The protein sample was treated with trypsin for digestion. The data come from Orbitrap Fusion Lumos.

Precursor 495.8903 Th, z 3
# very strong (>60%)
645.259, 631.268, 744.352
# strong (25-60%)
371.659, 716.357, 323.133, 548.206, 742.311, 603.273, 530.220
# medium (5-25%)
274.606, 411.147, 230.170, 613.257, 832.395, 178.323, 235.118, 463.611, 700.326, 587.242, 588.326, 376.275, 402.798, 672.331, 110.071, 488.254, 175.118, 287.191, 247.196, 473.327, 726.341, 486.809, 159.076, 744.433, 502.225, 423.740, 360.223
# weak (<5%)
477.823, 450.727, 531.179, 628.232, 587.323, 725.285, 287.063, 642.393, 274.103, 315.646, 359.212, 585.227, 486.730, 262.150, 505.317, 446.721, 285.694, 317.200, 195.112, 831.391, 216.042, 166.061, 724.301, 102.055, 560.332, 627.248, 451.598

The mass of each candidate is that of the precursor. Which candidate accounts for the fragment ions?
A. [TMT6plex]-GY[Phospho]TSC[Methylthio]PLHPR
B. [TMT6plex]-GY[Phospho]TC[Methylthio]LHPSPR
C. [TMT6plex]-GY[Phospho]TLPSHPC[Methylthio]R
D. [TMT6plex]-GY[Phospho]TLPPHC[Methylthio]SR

D. Looking at matched b and y ions, we get 4 for A, 4 for B, 9 for C and 13 for D.

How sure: firm
Assigned peaks: 645.259 -> y(5), 631.268 -> b(3), 744.352 -> b(4), 371.659 -> y(6)^2+, 716.357 -> a(4), 323.133 -> y(5)^2+, 548.206 -> y(4), 742.311 -> y(6), 603.273 -> a(3), 530.220 -> b(2), 274.606 -> y(4)^2+, 411.147 -> y(3), 230.170 -> tag ion, 613.257 -> b(3)-18, 235.118 -> int. PH, 110.071 -> immonium H, 175.118 -> y(1), 287.191 -> b(1), 726.341 -> b(4)-18, 502.225 -> a(2), 531.179 -> y(4)-17, 628.232 -> y(5)-17, 725.285 -> y(6)-17, 287.063 -> int. HC[Methylthio], 262.150 -> y(2), 195.112 -> int. PP, 216.042 -> immonium Y(ph), 724.301 -> y(6)-18, 627.248 -> y(5)-18